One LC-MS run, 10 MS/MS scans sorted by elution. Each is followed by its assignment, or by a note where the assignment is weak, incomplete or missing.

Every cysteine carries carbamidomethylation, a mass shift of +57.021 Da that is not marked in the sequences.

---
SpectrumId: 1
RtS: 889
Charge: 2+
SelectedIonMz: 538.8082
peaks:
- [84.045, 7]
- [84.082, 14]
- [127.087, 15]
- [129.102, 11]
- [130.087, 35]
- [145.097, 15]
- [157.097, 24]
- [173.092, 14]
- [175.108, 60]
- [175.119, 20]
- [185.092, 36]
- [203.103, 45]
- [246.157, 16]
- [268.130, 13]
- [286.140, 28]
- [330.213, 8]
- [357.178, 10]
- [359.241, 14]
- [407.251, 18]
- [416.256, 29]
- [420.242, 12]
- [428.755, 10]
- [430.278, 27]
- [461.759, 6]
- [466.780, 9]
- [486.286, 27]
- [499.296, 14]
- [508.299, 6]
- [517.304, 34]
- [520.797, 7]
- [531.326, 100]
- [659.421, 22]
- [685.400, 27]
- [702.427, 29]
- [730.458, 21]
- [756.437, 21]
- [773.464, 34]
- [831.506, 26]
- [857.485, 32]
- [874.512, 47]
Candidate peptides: no confident match

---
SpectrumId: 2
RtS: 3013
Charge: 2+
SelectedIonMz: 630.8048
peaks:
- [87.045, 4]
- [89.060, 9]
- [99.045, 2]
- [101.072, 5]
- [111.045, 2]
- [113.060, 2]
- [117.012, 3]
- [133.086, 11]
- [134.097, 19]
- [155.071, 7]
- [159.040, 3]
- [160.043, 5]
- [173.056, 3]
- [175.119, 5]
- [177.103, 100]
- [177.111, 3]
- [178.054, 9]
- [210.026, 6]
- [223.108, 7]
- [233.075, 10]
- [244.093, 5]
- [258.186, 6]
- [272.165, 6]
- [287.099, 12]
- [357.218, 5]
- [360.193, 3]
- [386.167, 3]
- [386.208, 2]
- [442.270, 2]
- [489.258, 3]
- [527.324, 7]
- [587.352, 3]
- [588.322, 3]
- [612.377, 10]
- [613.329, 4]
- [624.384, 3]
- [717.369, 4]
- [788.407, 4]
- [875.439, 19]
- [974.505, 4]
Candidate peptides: {"[+43.0058]-DQVSAEVWQR": "90%"}
Peak annotations: 101.072: Q immonium, 159.040: b1+, 175.119: y1+, 287.099: b2+, 386.167: b3+, 489.258: y3+, 588.322: y4+, 717.369: y5+, 788.407: y6+, 875.439: y7+, 974.505: y8+

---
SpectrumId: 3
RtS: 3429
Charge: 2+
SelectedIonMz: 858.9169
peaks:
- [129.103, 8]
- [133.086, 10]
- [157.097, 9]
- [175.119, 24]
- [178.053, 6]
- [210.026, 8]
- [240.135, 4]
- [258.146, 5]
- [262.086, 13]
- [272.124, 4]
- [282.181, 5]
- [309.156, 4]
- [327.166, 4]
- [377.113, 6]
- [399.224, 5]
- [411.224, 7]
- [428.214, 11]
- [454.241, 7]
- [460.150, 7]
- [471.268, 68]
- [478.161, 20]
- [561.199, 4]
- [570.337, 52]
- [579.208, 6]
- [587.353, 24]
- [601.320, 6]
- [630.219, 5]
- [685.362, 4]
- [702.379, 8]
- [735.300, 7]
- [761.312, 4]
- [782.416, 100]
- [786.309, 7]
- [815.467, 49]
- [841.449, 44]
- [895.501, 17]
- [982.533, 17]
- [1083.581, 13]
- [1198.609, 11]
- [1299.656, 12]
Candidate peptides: {"[+43.0058]-ITCTDTSLPDVPQAR": "90%"}
Peak annotations: 129.103: a1+, 157.097: b1+, 175.119: y1+, 240.135: b2-H2O+, 258.146: b2+, 262.086: TC internal, 377.113: CTD internal, 399.224: TSLP internal, 454.241: y4-NH3+, 471.268: y4+, 478.161: TCTD internal, 570.337: y5+, 685.362: y6+, 735.300: b6+, 782.416: y7+, 895.501: y8+, 982.533: y9+, 1083.581: y10+, 1198.609: y11+, 1299.656: y12+

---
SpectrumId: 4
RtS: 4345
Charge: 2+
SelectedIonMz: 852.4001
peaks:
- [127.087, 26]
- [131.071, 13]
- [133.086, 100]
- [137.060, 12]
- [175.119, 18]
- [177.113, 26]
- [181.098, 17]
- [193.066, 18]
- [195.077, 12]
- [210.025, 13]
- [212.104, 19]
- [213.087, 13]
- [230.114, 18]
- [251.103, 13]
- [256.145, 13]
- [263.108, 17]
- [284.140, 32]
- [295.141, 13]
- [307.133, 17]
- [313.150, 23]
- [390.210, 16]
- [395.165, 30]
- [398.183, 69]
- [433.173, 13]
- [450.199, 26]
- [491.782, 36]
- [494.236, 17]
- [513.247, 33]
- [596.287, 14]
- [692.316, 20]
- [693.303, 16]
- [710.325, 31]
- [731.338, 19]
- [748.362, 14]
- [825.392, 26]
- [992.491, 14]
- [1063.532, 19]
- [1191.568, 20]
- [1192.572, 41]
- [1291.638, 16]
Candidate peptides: {"DYK[+43.0058]GQLMPNTPWNP": "35%"}
Peak annotations: 212.104: y2-H2O+, 213.087: y2-NH3+, 230.114: y2+, 251.103: a2+, 295.141: PNT-H2O internal, 313.150: PNT internal, 398.183: y3-H2O+, 433.173: b3-NH3+, 450.199: b3+, 513.247: y4+, 596.287: PNTPW internal, 710.325: y6-H2O+, 731.338: b6-NH3+, 748.362: b6+, 825.392: y7+

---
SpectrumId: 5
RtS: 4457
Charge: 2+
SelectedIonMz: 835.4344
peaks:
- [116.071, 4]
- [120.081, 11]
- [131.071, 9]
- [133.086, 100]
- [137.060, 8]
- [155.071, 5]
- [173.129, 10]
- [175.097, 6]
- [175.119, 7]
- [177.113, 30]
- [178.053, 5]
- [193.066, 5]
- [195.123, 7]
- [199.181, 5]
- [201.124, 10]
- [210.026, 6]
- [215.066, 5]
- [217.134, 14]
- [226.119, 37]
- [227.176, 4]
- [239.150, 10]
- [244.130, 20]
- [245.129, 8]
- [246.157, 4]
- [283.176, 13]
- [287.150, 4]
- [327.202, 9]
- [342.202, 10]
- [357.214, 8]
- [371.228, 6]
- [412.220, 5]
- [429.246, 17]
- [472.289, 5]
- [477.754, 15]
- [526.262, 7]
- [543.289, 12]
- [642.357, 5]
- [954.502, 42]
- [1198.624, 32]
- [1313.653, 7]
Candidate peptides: {"[+43.0058]-SILDPFPSQVNPNAK": "90%"}
Peak annotations: 120.081: F immonium, 199.181: IL-CO internal, 201.124: y2-NH3+, 217.134: PF-CO internal, 226.119: b2-H2O+, 227.176: IL internal, 244.130: b2+, 245.129: PF internal, 342.202: ILD internal, 357.214: b3+, 412.220: y4-NH3+, 429.246: y4+, 477.754: y9++, 526.262: y5-NH3+, 543.289: y5+, 642.357: y6+, 954.502: y9+, 1198.624: y11+, 1313.653: y12+

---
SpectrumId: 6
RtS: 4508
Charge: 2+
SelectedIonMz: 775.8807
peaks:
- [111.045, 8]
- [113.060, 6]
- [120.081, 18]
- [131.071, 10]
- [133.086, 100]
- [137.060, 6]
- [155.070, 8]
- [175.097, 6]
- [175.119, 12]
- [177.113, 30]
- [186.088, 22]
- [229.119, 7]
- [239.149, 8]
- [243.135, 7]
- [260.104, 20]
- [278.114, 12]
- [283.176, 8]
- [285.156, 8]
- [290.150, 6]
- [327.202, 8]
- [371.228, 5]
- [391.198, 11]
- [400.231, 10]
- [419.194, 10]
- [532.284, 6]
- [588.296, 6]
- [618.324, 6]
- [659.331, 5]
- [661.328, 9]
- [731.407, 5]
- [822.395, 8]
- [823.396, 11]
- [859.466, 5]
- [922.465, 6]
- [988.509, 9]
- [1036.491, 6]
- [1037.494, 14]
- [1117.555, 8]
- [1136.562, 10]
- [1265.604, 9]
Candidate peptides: {"ANVEVDVYAGMPQR at M+2": "99%"}
Peak annotations: 175.119: y1+, 186.088: b2+, 285.156: b3+, 400.231: y3+, 588.296: y5+, 659.331: y6+, 822.395: y7+, 823.396: y7+ isotope, 1036.491: y9+, 1037.494: y9+ isotope, 1117.555: y10-H2O+

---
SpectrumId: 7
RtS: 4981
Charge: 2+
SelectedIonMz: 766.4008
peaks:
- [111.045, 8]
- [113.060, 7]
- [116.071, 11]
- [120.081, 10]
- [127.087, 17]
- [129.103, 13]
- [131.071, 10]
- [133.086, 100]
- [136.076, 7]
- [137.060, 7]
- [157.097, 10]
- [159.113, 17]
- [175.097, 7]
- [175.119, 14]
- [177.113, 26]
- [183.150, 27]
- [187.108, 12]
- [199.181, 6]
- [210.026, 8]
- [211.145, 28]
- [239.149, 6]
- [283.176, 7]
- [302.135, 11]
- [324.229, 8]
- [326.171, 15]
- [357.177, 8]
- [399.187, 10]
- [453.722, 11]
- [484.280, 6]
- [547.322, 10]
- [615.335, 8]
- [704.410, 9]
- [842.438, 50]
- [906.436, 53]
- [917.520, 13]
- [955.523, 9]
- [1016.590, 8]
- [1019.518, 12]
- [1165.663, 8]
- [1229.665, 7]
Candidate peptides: {"SVDPILPM[+15.9949]DASITR at M+1": "98%"}
Peak annotations: 159.113: a2+, 175.119: y1+, 187.108: b2+, 302.135: b3+, 324.229: PIL internal, 326.171: DPI internal, 399.187: b4+, 453.722: y8++, 547.322: y5+, 615.335: y11++, 842.438: y8-CH4SO+, 906.436: y8+, 955.523: y9-CH4SO+, 1019.518: y9+, 1165.663: y11-CH4SO+, 1229.665: y11+

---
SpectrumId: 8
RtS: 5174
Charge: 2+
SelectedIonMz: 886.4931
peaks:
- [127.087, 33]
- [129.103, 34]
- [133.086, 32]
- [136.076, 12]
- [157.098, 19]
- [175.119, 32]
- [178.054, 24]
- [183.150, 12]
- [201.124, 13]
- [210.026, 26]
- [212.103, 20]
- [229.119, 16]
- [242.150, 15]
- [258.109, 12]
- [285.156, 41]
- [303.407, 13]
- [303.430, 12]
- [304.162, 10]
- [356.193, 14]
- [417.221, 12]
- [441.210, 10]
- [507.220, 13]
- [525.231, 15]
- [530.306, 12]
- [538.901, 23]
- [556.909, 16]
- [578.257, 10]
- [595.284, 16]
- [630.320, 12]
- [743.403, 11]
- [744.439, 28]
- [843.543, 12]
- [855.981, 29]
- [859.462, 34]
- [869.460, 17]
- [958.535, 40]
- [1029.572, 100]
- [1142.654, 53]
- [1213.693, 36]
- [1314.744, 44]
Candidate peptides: {"QTGK[+43.0058]TAIAVDTIINQR": "85%"}
Peak annotations: 175.119: y1+, 212.103: b2-H2O+, 356.193: INQ internal, 417.221: y3+, 441.210: b4-NH3+, 530.306: y4+, 630.320: b6+, 743.403: b7+, 744.439: y6+, 859.462: y7+, 958.535: y8+, 1029.572: y9+, 1142.654: y10+, 1213.693: y11+, 1314.744: y12+

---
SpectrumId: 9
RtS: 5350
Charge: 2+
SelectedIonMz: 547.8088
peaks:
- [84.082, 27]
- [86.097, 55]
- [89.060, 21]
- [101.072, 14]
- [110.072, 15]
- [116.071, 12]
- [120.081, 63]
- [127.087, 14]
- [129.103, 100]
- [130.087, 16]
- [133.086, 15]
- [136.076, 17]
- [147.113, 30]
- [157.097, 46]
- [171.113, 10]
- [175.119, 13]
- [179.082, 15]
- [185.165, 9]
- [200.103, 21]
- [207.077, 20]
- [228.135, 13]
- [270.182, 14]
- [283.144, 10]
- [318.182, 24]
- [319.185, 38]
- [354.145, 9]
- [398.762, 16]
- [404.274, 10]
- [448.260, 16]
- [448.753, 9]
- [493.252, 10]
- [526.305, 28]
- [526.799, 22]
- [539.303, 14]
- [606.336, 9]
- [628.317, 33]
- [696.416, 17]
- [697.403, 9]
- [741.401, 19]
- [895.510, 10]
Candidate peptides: {"[+43.0058]-GVAQHLNGKK": "60%", "GVAQHLNGK[+43.0058]K": "20%"}
These differ only in where the modification sits.
Peak annotations for the leading candidate: 84.082: K-NH3 immonium, 86.097: L/I immonium, 101.072: Q immonium, 110.072: H immonium, 129.103: y1-H2O+, 130.087: y1-NH3+, 147.113: y1+, 200.103: b2+, 448.260: y8++, 493.252: QHLN internal, 696.416: y6+, 895.510: y8+

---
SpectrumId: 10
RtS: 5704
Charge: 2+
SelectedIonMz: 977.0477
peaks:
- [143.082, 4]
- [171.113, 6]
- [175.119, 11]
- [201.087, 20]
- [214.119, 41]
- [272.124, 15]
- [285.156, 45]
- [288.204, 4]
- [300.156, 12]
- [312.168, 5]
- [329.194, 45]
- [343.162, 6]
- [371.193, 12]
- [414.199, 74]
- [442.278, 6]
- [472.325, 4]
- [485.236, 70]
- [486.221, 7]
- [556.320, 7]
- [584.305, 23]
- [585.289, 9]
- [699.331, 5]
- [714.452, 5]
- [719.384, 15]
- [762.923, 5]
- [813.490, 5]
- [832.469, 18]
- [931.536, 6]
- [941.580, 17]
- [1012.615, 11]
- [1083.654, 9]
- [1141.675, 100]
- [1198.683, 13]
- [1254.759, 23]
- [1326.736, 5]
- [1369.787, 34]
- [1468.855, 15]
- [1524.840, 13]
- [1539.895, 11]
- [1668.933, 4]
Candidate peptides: {"[+43.0058]-AVAEAVDLPLVLYNIPGR": "90%"}
Peak annotations: 171.113: VA internal, 175.119: y1+, 201.087: AE internal, 214.119: b2+, 272.124: AEA internal, 285.156: b3+, 300.156: VAE internal, 312.168: y3-NH3+, 329.194: y3+, 371.193: VAEA internal, 414.199: b4+, 442.278: y4+, 485.236: b5+, 556.320: y5+, 584.305: b6+, 699.331: b7+, 719.384: y6+, 832.469: y7+, 931.536: y8+, 1141.675: y10+, 1254.759: y11+, 1369.787: y12+, 1468.855: y13+, 1539.895: y14+, 1668.933: y15+

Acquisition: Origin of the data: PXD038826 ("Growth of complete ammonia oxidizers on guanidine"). Material from Candidatus Nitrospira inopinata was analysed. The protease here was trypsin. Fragment spectra were generated by HCD and measured on Q Exactive HF.